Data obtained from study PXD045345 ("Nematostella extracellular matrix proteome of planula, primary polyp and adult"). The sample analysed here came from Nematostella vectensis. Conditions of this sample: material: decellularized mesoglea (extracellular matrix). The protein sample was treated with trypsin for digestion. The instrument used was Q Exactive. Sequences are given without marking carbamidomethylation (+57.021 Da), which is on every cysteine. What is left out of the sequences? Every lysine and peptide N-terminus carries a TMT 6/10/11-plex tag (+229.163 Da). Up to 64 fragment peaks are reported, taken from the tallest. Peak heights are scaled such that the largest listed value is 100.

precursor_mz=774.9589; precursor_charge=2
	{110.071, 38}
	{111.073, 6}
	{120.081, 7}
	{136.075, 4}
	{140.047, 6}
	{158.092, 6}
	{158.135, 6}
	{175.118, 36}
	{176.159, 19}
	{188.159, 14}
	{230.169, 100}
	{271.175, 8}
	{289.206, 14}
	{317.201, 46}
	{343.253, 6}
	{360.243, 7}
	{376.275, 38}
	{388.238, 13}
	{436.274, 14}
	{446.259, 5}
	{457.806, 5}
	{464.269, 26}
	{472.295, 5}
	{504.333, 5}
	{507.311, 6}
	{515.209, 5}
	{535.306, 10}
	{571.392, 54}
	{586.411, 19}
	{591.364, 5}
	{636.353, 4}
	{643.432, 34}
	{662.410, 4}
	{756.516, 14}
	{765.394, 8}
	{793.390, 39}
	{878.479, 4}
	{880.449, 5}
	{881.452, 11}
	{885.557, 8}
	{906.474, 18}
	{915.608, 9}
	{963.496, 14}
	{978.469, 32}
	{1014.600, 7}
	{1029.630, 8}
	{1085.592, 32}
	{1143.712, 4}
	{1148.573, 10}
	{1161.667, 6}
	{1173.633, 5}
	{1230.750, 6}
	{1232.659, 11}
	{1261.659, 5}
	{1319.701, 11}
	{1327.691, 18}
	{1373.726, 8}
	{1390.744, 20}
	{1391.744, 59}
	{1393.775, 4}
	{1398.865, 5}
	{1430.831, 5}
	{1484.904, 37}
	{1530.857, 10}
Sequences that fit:
#1 SAFEEIGPLK - 99%
Mods: only the fixed ones
Theoretical neutral mass: 1547.8965 Da
Bonds covered: 8 of 9
Protein match: RRM domain-containing protein (NEMVEDRAFT_v1g111122, A7SAN4)
Position in protein: 18-27
Taxon: Nematostella vectensis
Neutral mass: 1547.903 Da
Explained peaks:
m/z 120.081: F immonium
m/z 230.169: intact tag
m/z 289.206: a1
m/z 317.201: b1
m/z 360.243: a2
m/z 376.275: y1
m/z 388.238: b2
m/z 507.311: a3
m/z 535.306: b3
m/z 586.411: y3
m/z 643.432: y4
m/z 756.516: y5
m/z 765.394: a5
m/z 793.390: b5
m/z 878.479: a6
m/z 885.557: y6
m/z 906.474: b6
m/z 963.496: b7
m/z 1014.600: y7
m/z 1161.667: y8
m/z 1173.633: b9